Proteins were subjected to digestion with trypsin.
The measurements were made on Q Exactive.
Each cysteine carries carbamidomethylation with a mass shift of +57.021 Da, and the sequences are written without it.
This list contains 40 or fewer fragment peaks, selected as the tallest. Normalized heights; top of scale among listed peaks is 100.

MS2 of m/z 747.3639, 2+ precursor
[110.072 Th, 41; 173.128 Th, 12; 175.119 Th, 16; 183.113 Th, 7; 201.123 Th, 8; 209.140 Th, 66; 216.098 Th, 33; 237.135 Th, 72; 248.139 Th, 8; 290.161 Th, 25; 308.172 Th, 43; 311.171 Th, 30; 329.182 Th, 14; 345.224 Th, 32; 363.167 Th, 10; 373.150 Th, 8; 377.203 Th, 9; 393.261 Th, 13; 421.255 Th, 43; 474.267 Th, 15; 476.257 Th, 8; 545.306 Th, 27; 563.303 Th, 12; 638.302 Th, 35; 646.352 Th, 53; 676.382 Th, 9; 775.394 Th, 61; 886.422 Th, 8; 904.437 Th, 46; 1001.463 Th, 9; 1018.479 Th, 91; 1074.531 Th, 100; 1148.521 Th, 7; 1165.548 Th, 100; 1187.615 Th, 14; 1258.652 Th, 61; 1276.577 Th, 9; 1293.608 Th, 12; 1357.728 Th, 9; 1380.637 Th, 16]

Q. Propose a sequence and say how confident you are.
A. ISQFNEETAEGLR (99%)

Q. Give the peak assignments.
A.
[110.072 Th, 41 none; 173.128 Th, 12 a(2); 175.119 Th, 16 y(1); 183.113 Th, 7 b(2)-H2O; 201.123 Th, 8 b(2); 209.140 Th, 66 none; 216.098 Th, 33 int(SQ); 237.135 Th, 72 none; 248.139 Th, 8 none; 290.161 Th, 25 none; 308.172 Th, 43 none; 311.171 Th, 30 b(3)-H2O; 329.182 Th, 14 b(3); 345.224 Th, 32 y(3); 363.167 Th, 10 int(SQF); 373.150 Th, 8 none; 377.203 Th, 9 none; 393.261 Th, 13 none; 421.255 Th, 43 none; 474.267 Th, 15 y(4); 476.257 Th, 8 none; 545.306 Th, 27 y(5); 563.303 Th, 12 none; 638.302 Th, 35 y(11)-H2O++; 646.352 Th, 53 y(6); 676.382 Th, 9 none; 775.394 Th, 61 y(7); 886.422 Th, 8 y(8)-H2O; 904.437 Th, 46 y(8); 1001.463 Th, 9 none; 1018.479 Th, 91 y(9); 1074.531 Th, 100 none; 1148.521 Th, 7 y(10)-NH3; 1165.548 Th, 100 y(10); 1187.615 Th, 14 none; 1258.652 Th, 61 none; 1276.577 Th, 9 y(11)-NH3; 1293.608 Th, 12 y(11); 1357.728 Th, 9 none; 1380.637 Th, 16 y(12)]

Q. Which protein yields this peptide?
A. Peptidase S41 (ctpA, A0A9W6LQM3, Methylocystis echinoides), residues 208 to 220 (shared; other genes: 2).

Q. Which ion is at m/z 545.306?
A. m/z 545.306 is assigned as y(5), that is, the last 5 residues (AEGLR), charge 1+.

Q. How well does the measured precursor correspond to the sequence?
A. -1.7 ppm, based on a calculated m/z of 747.3652.